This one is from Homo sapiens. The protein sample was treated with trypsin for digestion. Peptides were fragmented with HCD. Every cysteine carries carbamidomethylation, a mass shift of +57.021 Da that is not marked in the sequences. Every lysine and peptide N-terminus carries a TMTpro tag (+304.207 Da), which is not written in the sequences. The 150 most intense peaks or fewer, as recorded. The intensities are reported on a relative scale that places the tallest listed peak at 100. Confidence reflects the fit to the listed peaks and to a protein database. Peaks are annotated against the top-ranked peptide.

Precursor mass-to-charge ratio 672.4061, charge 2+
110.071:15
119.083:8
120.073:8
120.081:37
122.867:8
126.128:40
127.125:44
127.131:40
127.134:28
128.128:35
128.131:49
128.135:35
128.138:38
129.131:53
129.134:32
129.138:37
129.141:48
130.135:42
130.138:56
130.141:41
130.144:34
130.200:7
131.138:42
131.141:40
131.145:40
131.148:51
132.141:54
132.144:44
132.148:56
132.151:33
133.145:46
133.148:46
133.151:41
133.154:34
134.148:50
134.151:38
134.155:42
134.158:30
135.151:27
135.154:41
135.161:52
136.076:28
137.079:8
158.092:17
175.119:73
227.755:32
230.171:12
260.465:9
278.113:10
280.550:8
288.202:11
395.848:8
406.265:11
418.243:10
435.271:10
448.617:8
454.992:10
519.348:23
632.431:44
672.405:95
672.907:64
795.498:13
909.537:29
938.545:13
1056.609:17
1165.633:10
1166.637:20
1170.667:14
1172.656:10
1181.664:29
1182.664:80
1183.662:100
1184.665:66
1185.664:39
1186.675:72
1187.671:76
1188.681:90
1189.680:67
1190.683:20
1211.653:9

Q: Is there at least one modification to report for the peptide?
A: Nope.

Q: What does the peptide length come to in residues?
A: 8 residues.

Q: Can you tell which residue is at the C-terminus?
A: R, that is, arginine.

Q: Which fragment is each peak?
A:
175.119 → y1
288.202 → y2
435.271 → y3
938.545 → y7
406.265 → b1
519.348 → b2
632.431 → b3
795.498 → b4
909.537 → b5
1056.609 → b6
158.092 → y1-NH3
418.243 → y3-NH3
672.405 → precursor 2+
120.081 → imm. F
136.076 → imm. Y
126.128 → reporter
127.125 → reporter
127.131 → reporter
127.134 → reporter
128.128 → reporter
128.131 → reporter
128.135 → reporter
128.138 → reporter
129.131 → reporter
129.134 → reporter
129.138 → reporter
129.141 → reporter
130.135 → reporter
130.138 → reporter
130.141 → reporter
130.144 → reporter
131.138 → reporter
131.141 → reporter
131.145 → reporter
131.148 → reporter
132.141 → reporter
132.144 → reporter
132.148 → reporter
132.151 → reporter
133.145 → reporter
133.148 → reporter
133.151 → reporter
133.154 → reporter
134.148 → reporter
134.151 → reporter
134.155 → reporter
134.158 → reporter
135.151 → reporter
135.154 → reporter
135.161 → reporter
137.079 → imm. Y isotope
672.907 → precursor 2+ isotope

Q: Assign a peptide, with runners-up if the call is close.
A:
* TLLYNFIR (99%)